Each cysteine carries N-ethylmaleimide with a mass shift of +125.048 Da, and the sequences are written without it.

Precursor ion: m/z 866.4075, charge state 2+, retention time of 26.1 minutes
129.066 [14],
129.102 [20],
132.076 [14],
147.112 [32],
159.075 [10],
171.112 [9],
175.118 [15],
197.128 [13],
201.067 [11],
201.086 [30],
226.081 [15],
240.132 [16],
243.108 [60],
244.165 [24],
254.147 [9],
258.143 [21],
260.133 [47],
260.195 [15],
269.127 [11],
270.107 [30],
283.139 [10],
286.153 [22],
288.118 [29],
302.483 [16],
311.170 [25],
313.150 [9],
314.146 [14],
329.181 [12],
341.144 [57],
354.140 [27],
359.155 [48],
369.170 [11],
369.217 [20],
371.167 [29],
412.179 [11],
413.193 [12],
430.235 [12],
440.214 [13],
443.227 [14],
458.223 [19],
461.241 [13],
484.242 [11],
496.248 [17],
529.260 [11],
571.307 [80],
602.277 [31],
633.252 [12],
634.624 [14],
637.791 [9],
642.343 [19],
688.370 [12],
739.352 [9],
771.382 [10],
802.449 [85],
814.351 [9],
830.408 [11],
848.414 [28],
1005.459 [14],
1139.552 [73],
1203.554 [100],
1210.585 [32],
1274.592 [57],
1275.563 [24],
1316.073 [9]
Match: AESAVAPTSM[Oxidation]EAPETPK
Assignment confidence: 0.99
Modified residues: oxidation on M10 | Molecular formula: C72H118N18O29S | Precursor error: -1.6 ppm | Share of listed intensity explained: 54% | Protein match: Myosin-binding protein C, cardiac-type (Mybpc3, P56741) | Position in protein: 103-119 | Species: Rattus norvegicus | Stretches of unproven order: A1-E2, P7-T8, S9-M10, P13-T15
Explained peaks: 1203.554 is y11; 571.307 is y5; 1139.552 is y11-CH4SO; 341.144 is b4-H2O; 1274.592 is y12; 359.155 is b4; 147.112 is y1; 1210.585 is y12-CH4SO; 602.277 is y11++; 270.107 is b3-H2O; 201.086 is b2; 288.118 is b3; 244.165 is y2; 258.143 is int SAV; 129.102 is y1-H2O; 458.223 is b5; 642.343 is y6; 240.132 is int SAV-H2O; 1005.459 is y9; 440.214 is b5-H2O; 329.181 is int SAVA; 633.252 is int PTSM[Oxidation]EA; 529.260 is b6; 771.382 is y7; 159.075 is int SA; 171.112 is int AV; 637.791 is y12++

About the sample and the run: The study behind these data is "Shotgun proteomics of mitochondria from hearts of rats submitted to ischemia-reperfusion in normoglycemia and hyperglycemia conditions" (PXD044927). Taxon: Rattus norvegicus. Experimental condition: material: cardiac mitochondria; treatment: ex vivo ischemia-reperfusion; medium: hyperglycemic Krebs-Henseleit buffer. Digest: trypsin. MS/MS acquired on Q Exactive HF.